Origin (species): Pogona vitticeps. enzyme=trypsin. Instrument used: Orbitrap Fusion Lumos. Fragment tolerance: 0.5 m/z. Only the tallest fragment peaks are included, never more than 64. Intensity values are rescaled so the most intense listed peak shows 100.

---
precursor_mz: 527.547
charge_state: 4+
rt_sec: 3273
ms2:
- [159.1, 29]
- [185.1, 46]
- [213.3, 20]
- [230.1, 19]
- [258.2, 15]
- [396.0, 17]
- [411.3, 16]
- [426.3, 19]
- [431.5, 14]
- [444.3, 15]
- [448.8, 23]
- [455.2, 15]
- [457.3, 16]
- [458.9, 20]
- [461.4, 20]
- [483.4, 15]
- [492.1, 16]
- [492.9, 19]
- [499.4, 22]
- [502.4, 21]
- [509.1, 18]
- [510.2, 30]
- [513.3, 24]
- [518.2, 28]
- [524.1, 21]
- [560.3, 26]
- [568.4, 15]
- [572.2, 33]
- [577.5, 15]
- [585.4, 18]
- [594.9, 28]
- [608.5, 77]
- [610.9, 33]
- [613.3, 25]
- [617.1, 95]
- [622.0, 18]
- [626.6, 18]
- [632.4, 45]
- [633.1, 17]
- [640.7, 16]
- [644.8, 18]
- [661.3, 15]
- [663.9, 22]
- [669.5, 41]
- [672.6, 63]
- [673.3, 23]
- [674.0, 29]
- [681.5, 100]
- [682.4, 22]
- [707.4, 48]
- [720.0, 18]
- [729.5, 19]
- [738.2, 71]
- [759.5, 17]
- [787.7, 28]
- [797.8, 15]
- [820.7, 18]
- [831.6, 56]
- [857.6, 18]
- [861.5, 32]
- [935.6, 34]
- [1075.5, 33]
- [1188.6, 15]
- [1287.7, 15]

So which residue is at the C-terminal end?
Residue: lysine (K).

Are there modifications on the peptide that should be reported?
None.

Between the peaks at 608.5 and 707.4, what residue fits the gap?
Gap: 98.9 | Match: valine (V) | Residue mass: 99.1

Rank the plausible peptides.
VIDGKGVTSTDVDIVFSKVK
Estimated confidence: very high

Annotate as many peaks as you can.
a2+ (185.1), b2+ (213.3), y4-NH3+ (444.3), y4+ (461.4), b5+ (513.3), y9++ (518.2), y5+ (608.5), y18+++ (632.4), b7+ or y12++ (669.5), y6+ (707.4), y13++ (720.0), y7+ (820.7), b9+ (857.6), y8+ (935.6), b13+ (1287.7)

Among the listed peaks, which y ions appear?
y4, y5, y6, y7, y8, y9, y13 and y18.

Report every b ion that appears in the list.
b2, b5, b9 and b13.